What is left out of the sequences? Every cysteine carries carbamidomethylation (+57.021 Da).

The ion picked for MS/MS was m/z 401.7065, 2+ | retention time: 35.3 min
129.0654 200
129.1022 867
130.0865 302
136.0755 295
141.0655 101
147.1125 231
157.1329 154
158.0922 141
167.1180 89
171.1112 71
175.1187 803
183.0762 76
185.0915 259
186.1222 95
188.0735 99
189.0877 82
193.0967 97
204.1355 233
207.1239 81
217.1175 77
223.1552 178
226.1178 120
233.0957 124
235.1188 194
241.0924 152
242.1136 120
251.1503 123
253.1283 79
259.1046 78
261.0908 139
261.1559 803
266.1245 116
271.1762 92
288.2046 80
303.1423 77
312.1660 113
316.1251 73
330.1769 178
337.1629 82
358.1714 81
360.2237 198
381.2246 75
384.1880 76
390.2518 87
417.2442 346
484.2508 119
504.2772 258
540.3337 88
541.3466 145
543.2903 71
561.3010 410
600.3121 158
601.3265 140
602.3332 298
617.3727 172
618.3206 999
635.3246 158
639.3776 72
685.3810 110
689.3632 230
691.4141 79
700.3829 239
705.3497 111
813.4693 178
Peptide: (ac)-AAGGSGVGGK (confidence 99%)
Modifications: acetylation on the N-terminus
Precursor error: +0.5 ppm
Cleavages seen: 9 of 9
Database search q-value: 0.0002
Protein match: Ribosome biogenesis protein NOP53 (NOP53, Q9NZM5)
Measured neutral mass: 801.398 Da
Residues whose order the peaks leave open: none
Labelled peaks: 618.3206: y8, 129.1022: y1-H2O, 261.1559: y3, 561.3010: y7, 417.2442: y5, 130.0865: y1-NH3, 185.0915: b2, 504.2772: y6, 204.1355: y2, 147.1125: y1, 689.3632: y9, 360.2237: y4, 600.3121: y8-H2O, 242.1136: b3, 186.1222: y2-H2O, 259.1046: internal-GGSG, 543.2903: y7-H2O

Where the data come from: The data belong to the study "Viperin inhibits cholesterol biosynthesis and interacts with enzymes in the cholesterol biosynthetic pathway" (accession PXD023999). The biological material was derived from Homo sapiens. Proteins were proteolysed with trypsin. Fragmentation: HCD; instrument: Orbitrap Fusion.